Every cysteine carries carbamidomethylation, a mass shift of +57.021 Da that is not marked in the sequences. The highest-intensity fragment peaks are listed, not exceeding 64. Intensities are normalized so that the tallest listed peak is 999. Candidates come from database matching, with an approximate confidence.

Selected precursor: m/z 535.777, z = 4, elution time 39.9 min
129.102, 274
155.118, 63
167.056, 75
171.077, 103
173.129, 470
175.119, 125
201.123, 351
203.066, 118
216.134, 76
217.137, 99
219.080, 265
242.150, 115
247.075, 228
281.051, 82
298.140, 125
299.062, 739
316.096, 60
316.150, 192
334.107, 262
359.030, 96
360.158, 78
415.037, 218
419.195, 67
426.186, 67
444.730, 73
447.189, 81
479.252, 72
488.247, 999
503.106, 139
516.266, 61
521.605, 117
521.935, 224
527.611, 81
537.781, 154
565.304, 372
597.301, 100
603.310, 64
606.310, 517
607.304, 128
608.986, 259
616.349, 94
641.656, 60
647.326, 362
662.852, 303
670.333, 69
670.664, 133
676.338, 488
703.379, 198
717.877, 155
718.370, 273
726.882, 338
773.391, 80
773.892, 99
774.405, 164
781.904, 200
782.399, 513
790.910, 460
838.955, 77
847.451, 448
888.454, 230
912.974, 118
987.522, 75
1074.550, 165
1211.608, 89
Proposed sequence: LSDMLQQLHSVNASKPSER (99%)
Mods: none; Theoretical neutral mass: 2139.0743 Da; Bonds covered: 15 of 18; Protein match: Serine/threonine-protein kinase PLK1 (PLK1, P53350); Residues: 374-392; Protein's organism: Homo sapiens; Observed mass: 2139.079 Da
Peak identities: 175.119 is y1, 488.247 is y4, 703.379 is y6, 774.405 is y7, 888.454 is y8, 444.730 is y8++, 987.522 is y9, 1074.550 is y10, 537.781 is y10++, 1211.608 is y11, 606.310 is y11++, 662.852 is y12++, 726.882 is y13++, 790.910 is y14++, 527.611 is y14+++, 847.451 is y15++, 565.304 is y15+++, 912.974 is y16++, 608.986 is y16+++, 647.326 is y17+++, 676.338 is y18+++, 201.123 is b2, 316.150 is b3, 447.189 is b4, 597.301 is y11-H2O++, 717.877 is y13-H2O++, 718.370 is y13-NH3++, 781.904 is y14-H2O++, 782.399 is y14-NH3++, 298.140 is b3-H2O, 173.129 is a2, 419.195 is a4, 203.066 is int. SD, 216.134 is int. SK, 219.080 is int. DM-CO, 242.150 is int. LQ, 247.075 is int. DM, 316.096 is int. SDM-H2O, 334.107 is int. SDM, 360.158 is int. DML

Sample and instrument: Sample source (organism): Homo sapiens. These are HCD spectra.